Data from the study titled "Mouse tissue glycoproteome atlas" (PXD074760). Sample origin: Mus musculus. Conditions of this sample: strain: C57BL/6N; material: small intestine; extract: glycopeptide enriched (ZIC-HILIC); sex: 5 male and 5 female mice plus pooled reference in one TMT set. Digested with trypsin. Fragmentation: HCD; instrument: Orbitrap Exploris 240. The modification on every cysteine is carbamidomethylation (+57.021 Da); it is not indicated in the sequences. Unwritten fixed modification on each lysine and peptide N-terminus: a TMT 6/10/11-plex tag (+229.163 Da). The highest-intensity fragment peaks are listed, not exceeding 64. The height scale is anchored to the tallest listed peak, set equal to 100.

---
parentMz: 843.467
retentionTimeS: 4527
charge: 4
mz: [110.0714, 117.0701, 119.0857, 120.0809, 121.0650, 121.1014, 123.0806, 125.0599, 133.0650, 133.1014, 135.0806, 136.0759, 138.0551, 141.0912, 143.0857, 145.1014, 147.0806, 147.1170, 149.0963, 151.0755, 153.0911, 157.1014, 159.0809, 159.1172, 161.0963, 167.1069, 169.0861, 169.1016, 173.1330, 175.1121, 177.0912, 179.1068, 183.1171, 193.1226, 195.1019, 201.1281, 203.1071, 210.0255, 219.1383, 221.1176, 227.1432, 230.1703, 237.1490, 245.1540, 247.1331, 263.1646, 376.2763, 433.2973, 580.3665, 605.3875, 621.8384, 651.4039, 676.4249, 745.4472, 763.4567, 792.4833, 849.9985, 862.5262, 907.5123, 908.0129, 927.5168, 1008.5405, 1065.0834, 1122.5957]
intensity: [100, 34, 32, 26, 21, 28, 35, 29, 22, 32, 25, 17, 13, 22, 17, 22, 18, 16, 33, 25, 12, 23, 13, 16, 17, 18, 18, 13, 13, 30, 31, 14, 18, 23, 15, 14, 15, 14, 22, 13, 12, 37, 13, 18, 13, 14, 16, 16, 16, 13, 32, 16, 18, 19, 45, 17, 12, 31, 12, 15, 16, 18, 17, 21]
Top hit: IYVASVHQDLSDDDIKSVFEAFGK - 99%
Modified residues: only the fixed ones | Molecular formula: C145[13C]12H243N32[15N]3O46 | Theoretical neutral mass: 3369.8065 Da | Backbone bonds with an ion: 15 of 23 | Protein: Poly(U)-binding-splicing factor PUF60 (Puf60, Q3UEB3) | Protein positions: 233-256 | Neutral mass: 3369.839 Da
Peak assignments:
- Imm-H, 110.0714
- Imm-F, 120.0809
- Imm-Y, 136.0759
- whole tag, 230.1703
- y1, 376.2763
- y2, 433.2973
- y3, 580.3665
- b3, 605.3875
- b9²⁺, 621.8384
- y4, 651.4039
- b4, 676.4249
- b5-H2O, 745.4472
- b5, 763.4567
- y10²⁺, 792.4833
- y11²⁺, 849.9985
- b6, 862.5262
- y12²⁺, 907.5123
- y12²⁺+i, 908.0129
- y6, 927.5168
- y14²⁺, 1008.5405
- y15²⁺, 1065.0834
- y16²⁺, 1122.5957